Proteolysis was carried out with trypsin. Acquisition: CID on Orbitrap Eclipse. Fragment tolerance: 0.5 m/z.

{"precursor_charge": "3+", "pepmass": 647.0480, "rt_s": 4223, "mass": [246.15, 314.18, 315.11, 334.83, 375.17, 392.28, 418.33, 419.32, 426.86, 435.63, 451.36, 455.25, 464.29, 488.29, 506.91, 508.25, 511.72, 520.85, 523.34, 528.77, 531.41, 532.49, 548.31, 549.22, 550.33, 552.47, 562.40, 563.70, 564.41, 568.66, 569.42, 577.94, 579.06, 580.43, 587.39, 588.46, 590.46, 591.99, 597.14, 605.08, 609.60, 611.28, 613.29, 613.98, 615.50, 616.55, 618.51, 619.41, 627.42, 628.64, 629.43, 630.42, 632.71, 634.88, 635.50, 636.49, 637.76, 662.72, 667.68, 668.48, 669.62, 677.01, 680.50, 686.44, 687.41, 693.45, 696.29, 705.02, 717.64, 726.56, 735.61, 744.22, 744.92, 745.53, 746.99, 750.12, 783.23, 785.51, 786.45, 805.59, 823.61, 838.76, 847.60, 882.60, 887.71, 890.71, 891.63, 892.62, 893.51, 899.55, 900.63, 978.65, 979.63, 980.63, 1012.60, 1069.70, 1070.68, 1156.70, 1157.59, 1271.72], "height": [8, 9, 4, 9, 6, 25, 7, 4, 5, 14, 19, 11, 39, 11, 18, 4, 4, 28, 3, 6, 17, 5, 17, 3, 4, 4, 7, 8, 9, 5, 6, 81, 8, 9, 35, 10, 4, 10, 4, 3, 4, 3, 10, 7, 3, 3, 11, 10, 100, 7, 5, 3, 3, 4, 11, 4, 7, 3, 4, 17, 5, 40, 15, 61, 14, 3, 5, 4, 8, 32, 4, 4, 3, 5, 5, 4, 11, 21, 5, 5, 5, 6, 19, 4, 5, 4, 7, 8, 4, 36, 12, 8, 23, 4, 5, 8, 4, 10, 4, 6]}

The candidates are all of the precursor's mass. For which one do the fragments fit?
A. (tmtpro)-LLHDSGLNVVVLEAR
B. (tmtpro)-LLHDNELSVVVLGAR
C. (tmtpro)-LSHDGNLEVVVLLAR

Answer: A
Per candidate, the matched b and y ions number 30 for A, 15 for B and 10 for C.

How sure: 99%
Peak annotations: y(2) = 246.15; b(3)²⁺ = 334.83; y(3) = 375.17; b(4)²⁺ = 392.28; b(1) = 418.33; b(6)²⁺ = 464.29; y(4) = 488.29; y(9)²⁺ = 506.91; b(7)²⁺ = 520.85; b(2) = 531.41; b(2)+i = 532.49; b(8)²⁺ = 577.94; y(5) = 587.39; y(5)+i = 588.46; b(9)-H2O²⁺ = 618.51; b(9)²⁺ = 627.42; b(3) or y(6)-H2O = 668.48; b(10)²⁺ = 677.01; y(6) = 686.44; y(6)+i = 687.41; y(13)²⁺ = 705.02; b(11)²⁺ = 726.56; b(12)²⁺ = 783.23; y(7) = 785.51; y(7)+i = 786.45; b(13)²⁺ = 847.60; y(8) = 899.55; y(8)+i = 900.63; y(9) = 1012.60; y(10) = 1069.70; y(10)+i = 1070.68; y(11) = 1156.70; y(11)+i = 1157.59; y(12) = 1271.72